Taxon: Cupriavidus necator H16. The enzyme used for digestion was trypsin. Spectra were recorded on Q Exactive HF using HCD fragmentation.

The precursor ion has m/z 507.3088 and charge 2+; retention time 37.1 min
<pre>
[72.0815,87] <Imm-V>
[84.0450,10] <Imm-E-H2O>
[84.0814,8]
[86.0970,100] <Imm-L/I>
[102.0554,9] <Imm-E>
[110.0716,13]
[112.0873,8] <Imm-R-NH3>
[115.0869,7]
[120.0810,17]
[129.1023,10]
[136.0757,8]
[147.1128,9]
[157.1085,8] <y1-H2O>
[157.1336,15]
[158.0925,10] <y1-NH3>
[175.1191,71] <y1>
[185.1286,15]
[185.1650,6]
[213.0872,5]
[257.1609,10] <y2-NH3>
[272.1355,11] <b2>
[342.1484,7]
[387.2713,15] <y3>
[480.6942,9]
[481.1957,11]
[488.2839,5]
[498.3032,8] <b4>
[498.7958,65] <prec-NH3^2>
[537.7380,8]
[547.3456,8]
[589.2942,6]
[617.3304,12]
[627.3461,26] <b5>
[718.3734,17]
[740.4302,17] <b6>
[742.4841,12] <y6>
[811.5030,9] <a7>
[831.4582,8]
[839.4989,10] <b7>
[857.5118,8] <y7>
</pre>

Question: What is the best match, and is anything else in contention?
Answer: {"RDLLEIVR": 0.99}

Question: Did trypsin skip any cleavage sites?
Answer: missed=1; after R1.

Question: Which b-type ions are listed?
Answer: b2, b4, b5, b6 and b7.